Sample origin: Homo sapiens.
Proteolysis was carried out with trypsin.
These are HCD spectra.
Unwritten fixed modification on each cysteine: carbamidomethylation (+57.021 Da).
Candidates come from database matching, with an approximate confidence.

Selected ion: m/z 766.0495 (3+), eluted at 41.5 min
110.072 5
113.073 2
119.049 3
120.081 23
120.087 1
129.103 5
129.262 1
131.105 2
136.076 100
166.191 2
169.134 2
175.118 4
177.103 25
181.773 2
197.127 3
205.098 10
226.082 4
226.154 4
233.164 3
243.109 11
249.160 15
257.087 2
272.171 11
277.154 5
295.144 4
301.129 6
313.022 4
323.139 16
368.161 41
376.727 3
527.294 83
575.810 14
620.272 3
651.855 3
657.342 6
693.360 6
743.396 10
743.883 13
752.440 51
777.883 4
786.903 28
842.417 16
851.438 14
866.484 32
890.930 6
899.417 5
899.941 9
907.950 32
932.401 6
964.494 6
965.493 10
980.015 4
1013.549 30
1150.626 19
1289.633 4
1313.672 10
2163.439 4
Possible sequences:
1) GFYLNQSTAYHFNPKPASPR with an M+1 precursor	fairly high, 90%
Modifications: none
Theoretical neutral mass: 2294.1232 Da
Intensity explained: 79%
Bond coverage: 12 of 19
Species: Homo sapiens
Fragment matches:
| m/z | ion |
|---|---|
| 110.072 | imm H |
| 120.081 | imm F |
| 136.076 | imm Y |
| 175.118 | y1 |
| 177.103 | a2 |
| 205.098 | b2 |
| 226.154 | int PK |
| 243.109 | int NQ |
| 249.160 | int YL-CO |
| 272.171 | y2 |
| 277.154 | int YL |
| 301.129 | int YH |
| 368.161 | b3 |
| 376.727 | y7++ |
| 527.294 | y5 |
| 575.810 | y10++ |
| 657.342 | y11++ |
| 752.440 | y7 |
| 786.903 | y14++ |
| 842.417 | y15-NH3++ |
| 866.484 | y8 |
| 907.950 | y16++ |
| 964.494 | y17++ |
| 1013.549 | y9 |
| 1150.626 | y10 |
| 1313.672 | y11 |